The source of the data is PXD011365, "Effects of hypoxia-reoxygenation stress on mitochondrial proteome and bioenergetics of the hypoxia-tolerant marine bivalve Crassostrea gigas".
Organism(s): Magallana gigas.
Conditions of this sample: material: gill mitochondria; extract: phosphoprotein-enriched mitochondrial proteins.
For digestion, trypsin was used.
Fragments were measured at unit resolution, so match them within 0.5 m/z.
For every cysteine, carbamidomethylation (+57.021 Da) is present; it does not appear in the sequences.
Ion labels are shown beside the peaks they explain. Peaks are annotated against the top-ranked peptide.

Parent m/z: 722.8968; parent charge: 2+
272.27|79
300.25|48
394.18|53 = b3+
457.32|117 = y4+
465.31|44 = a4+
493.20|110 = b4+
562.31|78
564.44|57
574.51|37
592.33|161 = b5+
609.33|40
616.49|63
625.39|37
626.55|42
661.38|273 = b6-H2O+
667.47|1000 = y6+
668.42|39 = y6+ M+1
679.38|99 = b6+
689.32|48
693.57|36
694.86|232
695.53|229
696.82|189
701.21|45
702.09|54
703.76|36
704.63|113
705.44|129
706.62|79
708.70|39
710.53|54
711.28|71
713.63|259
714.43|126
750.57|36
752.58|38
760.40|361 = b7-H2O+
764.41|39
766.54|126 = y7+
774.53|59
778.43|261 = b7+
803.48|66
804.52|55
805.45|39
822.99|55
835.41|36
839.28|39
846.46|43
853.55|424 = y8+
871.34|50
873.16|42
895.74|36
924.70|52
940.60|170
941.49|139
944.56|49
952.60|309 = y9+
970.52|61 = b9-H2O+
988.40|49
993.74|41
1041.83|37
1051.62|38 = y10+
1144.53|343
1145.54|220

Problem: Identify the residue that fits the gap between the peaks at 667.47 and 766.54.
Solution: It works out to 99.07, which fits valine (V) (residue mass 99.07).

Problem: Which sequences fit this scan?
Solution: FDMVVSVPLPNVK (confidence 99%)

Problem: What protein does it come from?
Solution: AAA+ ATPase domain-containing protein (A0A8W8MV81), residues 331 to 343; it is shared, with other genes numbering 1.

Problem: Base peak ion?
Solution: The peak at m/z 667.47 comes from y6+, that is, the last 6 residues (PLPNVK), charge 1+.